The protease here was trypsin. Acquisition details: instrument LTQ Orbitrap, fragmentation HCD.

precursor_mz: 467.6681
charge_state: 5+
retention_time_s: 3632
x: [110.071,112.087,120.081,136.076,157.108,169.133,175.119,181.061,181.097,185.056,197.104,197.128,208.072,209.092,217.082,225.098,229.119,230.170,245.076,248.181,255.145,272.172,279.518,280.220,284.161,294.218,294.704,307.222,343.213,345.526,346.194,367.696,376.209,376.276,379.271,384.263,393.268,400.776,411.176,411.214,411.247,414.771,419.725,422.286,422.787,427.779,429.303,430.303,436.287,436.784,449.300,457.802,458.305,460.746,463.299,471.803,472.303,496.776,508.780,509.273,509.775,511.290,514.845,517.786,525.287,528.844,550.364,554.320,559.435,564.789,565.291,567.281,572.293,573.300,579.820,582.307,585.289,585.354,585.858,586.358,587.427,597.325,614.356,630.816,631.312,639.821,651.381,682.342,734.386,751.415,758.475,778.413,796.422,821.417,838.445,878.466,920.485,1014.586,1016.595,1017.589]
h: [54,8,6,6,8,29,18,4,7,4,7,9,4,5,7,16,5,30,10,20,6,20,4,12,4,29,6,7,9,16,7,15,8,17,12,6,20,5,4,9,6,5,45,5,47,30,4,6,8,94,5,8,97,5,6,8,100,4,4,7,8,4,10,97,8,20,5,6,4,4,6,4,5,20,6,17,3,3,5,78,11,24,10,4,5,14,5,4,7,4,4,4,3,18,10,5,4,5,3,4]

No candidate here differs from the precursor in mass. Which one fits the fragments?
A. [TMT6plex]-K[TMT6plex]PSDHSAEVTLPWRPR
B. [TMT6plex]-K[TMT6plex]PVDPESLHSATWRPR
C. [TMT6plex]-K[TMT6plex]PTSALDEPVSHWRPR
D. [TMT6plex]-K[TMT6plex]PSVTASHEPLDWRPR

Result: C, [TMT6plex]-K[TMT6plex]PTSALDEPVSHWRPR.

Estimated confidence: firm
Ion assignments: 472.303 is b5++, 517.786 is y8++, 436.784 is b4++, 586.358 is b7++, 110.071 is H immonium, 419.725 is y6++, 427.779 is b4-H2O++, 230.170 is cleaved tag, 294.218 is b1++, 169.133 is PV-CO internal, 597.325 is y4-NH3, 272.172 is y2, 393.268 is b3++, 528.844 is b6++, 573.300 is y9-H2O++, 175.119 is y1, 821.417 is y6-NH3, 582.307 is y9++, 225.098 is SH internal, 345.526 is y8+++, 367.696 is y5-NH3++, 639.821 is y10++, 587.427 is b1, 614.356 is y4, 245.076 is DE internal, 838.445 is y6, 411.214 is y6-NH3++, 197.128 is PV internal, 509.775 is y8-NH3++ 13C, 376.209 is y5++, 157.108 is y1-H2O, 112.087 is R-NH3 immonium, 734.386 is y5-NH3, 509.273 is y8-NH3++, 217.082 is DE-CO internal, 197.104 is SH-CO internal, 255.145 is y2-NH3, 463.299 is b5-H2O++, 411.247 is y3-NH3, 384.263 is b3-H2O++, 229.119 is LD internal, 460.746 is y7-NH3++, 631.312 is y10-NH3++, 920.485 is y7-NH3, 630.816 is y10-H2O++, 411.176 is SHW internal, 508.780 is y8-H2O++, 751.415 is y5, 284.161 is PVS internal, 567.281 is SHWR internal, 559.435 is a1, 585.289 is PTSALD internal